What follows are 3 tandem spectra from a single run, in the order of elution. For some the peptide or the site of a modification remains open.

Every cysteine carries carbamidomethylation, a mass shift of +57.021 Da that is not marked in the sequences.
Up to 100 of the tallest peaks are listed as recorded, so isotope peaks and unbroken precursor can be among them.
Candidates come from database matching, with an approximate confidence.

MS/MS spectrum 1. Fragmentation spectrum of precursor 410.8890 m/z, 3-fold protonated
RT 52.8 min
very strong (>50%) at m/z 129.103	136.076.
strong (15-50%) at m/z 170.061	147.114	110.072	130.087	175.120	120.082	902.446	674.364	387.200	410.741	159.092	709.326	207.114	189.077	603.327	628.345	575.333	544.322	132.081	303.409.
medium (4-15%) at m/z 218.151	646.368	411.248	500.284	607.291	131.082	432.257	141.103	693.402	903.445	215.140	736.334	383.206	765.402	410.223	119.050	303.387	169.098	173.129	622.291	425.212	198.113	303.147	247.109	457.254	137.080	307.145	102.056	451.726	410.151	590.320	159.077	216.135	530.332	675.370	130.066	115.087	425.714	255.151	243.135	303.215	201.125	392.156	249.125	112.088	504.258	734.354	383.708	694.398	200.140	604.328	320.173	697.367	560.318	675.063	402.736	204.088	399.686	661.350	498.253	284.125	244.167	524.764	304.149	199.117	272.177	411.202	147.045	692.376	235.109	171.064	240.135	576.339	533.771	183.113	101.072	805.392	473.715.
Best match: ISKPACDGLAAK
P(correct): 0.90
Other candidates: none
Theoretical neutral mass: 1229.6438 Da
Precursor mass error: +1.1 ppm
Bonds covered: 6 of 11
Neutral mass: 1229.645 Da
Identified fragments: {"147.114": "y1 +K", "218.151": "y2 +A", "734.354": "y7", "805.392": "y8 +A", "902.446": "y9 +P", "451.726": "y9 2+", "201.125": "b2 +IS", "129.103": "y1-H2O", "130.087": "y1-NH3", "200.140": "y2-H2O", "183.113": "b2-H2O", "320.173": "b6-H2O 2+", "498.253": "b10-H2O 2+", "533.771": "b11-H2O 2+", "173.129": "a2", "903.445": "y9 13C"}

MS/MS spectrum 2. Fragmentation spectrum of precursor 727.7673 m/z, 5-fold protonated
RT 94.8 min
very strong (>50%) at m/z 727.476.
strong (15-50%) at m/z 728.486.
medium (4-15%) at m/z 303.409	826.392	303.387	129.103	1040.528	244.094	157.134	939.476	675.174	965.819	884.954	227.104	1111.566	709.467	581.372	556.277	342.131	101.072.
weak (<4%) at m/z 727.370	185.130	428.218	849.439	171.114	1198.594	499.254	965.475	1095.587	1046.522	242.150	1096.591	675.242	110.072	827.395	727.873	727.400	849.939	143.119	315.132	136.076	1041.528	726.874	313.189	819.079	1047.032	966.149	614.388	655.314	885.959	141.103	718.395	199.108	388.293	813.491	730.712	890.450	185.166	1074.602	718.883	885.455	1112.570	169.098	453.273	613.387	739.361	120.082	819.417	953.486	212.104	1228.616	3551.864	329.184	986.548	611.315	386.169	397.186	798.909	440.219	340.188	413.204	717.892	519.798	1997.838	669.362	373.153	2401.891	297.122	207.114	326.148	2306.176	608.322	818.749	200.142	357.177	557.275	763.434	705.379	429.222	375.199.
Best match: AIQDAGIAPEDVTYVN(+0.98)AHATSTPTGDRIESHAIGR
P(correct): 0.50
Other candidates: AIQDAGIAPEDVTYVNAHATSTPTGDRIESHAIGR with an M+1 precursor, probability 0.40
Deamidation and a 13C precursor both add about 1 Da.
Neutral mass: 3633.800 Da
Identified fragments, assuming the first: {"519.798": "y9 2+", "798.909": "y15 2+", "849.439": "y16 2+ +T", "884.954": "y17 2+ +A", "953.486": "y18 2+ +H", "1046.522": "y20 2+ +N(+0.98)A", "819.079": "y23 3+ +TYV", "890.450": "y25 3+ +DV", "185.130": "b2 +AI", "313.189": "b3 +Q", "428.218": "b4 +D", "499.254": "b5 +A", "556.277": "b6 +G", "669.362": "b7 +I", "157.134": "a2", "242.150": "AGI internal", "244.094": "DAG internal", "315.132": "QDA internal", "342.131": "PED internal", "357.177": "IQD internal", "397.186": "HATS internal", "101.072": "imm. Q", "110.072": "imm. H", "136.076": "imm. Y", "429.222": "b4 13C", "819.417": "y23 3+ 13C", "849.939": "y16 2+ 13C", "885.455": "y17 2+ 13C", "885.959": "y17 2+ 13C2", "1047.032": "y20 2+ 13C"}

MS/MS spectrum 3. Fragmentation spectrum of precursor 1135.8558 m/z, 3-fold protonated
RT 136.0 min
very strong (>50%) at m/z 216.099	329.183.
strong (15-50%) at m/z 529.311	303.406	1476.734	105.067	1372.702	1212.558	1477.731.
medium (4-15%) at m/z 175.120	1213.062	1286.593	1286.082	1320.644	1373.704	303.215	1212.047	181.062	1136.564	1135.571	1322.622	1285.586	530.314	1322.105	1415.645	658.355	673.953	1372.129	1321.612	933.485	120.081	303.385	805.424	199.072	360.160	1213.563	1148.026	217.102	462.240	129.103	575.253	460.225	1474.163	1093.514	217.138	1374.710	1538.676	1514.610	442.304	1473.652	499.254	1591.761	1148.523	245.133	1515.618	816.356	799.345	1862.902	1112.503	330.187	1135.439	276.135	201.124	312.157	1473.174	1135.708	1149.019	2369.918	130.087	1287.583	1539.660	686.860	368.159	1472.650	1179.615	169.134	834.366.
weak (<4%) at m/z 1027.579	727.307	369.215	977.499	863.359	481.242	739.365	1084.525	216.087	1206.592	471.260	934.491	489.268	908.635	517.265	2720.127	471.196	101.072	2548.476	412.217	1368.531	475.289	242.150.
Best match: SQLMDSTAFGAAMCAAQADGVNLCQFEPEKR with an M+2 precursor
P(correct): 0.99
Other candidates: none
Theoretical neutral mass: 3402.5101 Da
Bonds covered: 19 of 30
Neutral mass: 3404.546 Da (M+2 peak)
Identified fragments: {"175.120": "y1 +R", "303.215": "y2 +K", "529.311": "y4 +PE", "658.355": "y5 +E", "805.424": "y6 +F", "933.485": "y7 +Q", "1093.514": "y8 +C", "1206.592": "y9 +L", "1320.644": "y10 +N", "1476.734": "y12 +GV", "1591.761": "y13 +D", "1112.503": "y19 2+", "1148.026": "y20 2+ +A", "1212.047": "y22 2+ +GA", "1285.586": "y23 2+ +F", "1472.650": "y27 2+", "216.099": "b2 +SQ", "329.183": "b3 +L", "460.225": "b4 +M", "575.253": "b5 +D", "834.366": "b8 +STA", "199.072": "b2-NH3", "312.157": "b3-NH3", "816.356": "b8-H2O", "217.138": "LM-CO internal", "242.150": "QL internal", "245.133": "LM internal", "276.135": "QF internal", "360.160": "LMD internal", "101.072": "imm. Q", "120.081": "imm. F", "217.102": "b2 13C", "330.187": "b3 13C", "530.314": "y4 13C", "934.491": "y7 13C", "1148.523": "y20 2+ 13C", "1149.019": "y20 2+ 13C2", "1212.558": "y22 2+ 13C", "1213.062": "y22 2+ 13C2", "1213.563": "y22 2+ 13C3", "1286.082": "y23 2+ 13C", "1286.593": "y23 2+ 13C2", "1477.731": "y12 13C"}

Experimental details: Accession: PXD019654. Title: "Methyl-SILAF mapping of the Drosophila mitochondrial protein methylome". Sample source (organism): Drosophila melanogaster. The proteins were cleaved with trypsin. Method used for fragmentation: HCD.